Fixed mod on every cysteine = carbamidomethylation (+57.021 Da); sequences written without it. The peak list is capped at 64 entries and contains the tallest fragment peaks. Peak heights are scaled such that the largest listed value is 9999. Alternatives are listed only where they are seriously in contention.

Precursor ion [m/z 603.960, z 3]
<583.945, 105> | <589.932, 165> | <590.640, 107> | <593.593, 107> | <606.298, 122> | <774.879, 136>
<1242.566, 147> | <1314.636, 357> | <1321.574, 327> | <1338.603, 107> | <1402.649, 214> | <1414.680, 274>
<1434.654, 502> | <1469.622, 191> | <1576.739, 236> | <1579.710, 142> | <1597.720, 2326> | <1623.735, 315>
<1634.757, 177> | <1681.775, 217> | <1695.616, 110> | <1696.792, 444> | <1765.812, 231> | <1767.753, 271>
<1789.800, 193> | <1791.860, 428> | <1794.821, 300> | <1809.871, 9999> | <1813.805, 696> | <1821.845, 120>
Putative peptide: LVYLVENPGGYVAYSK, carrying a calcium ion in place of two protons (+37.947 Da) at an undetermined site
Confidence: 40%
Other contenders: nothing close
Marked peaks: 1321.57: y12, 1434.65: y13, 1597.72: y14, 1696.79: y15, 1576.74: b14, 1579.71: y14-H2O, 1809.87: prec

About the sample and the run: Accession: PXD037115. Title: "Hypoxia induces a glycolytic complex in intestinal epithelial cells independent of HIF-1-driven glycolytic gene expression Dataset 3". Sample source (organism): Homo sapiens. Sample conditions: strain: Caco-2; material: cells. Protease: trypsin. Mass spectrometer: Q Exactive. Peaks come from MaxQuant's processed lists, in which most multiply charged fragments are given as 1+.